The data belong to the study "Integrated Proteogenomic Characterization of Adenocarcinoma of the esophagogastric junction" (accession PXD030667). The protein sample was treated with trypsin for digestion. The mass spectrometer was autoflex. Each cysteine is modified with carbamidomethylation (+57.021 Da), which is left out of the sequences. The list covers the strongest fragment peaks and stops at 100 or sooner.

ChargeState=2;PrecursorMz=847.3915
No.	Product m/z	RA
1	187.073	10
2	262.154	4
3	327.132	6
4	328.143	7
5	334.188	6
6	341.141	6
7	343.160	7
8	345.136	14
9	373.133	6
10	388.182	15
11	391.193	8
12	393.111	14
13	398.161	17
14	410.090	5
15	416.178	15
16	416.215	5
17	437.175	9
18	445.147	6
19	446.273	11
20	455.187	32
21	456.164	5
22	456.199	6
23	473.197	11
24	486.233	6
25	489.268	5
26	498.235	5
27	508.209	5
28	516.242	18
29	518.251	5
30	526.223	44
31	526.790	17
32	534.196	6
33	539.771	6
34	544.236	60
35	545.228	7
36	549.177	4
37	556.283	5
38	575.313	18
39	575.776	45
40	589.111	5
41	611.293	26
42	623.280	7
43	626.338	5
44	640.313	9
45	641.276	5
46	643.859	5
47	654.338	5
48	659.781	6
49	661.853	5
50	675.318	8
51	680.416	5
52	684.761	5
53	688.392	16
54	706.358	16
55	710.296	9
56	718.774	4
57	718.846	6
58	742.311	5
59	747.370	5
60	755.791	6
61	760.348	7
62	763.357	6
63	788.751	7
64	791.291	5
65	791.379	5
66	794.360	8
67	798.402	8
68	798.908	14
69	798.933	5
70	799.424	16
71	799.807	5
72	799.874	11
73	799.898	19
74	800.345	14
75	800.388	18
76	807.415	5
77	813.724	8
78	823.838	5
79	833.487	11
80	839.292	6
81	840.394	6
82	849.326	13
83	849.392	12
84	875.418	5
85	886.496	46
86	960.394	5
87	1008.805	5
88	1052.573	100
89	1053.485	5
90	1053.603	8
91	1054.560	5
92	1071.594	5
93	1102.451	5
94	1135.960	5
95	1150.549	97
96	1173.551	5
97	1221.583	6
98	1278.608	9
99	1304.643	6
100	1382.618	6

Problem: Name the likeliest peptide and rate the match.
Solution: EGASAGAPS[+79.9663]PTLELASR
Chance of being right: 99%

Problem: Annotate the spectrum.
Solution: 1052.57 y10-98, 1150.55 y10, 544.24 b7, 886.50 y8, 575.78 y10^2, 526.22 b7-18, 455.19 b6-18, 611.29 y11^2, 516.24 a7, 575.31 y5, 526.79 y10-98^2, 398.16 b5-18, 688.39 y6, 416.18 b5, 388.18 a5, 345.14 b4, 798.91 p-98^2 isotope, 446.27 y4, 473.20 b6, 187.07 b2, 1278.61 y12, 675.32 y13^2, 798.40 p-98^2, 623.28 b8-18, 718.85 y14^2, 327.13 b4-18, 1221.58 y11, 626.34 y13-98^2, 518.25 y9-18^2, 1053.49 y9, 262.15 y2

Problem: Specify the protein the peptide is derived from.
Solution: BTB/POZ domain-containing protein KCTD12 (KCTD12, Q96CX2), residues 168 to 184.

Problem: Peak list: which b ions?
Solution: b2, b4, b5, b6 and b7.

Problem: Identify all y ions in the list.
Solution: y2, y4, y5, y6, y8, y9, y10, y11, y12, y13 and y14.

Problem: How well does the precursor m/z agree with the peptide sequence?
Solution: Error -2.1 ppm vs. calculated m/z 847.3933.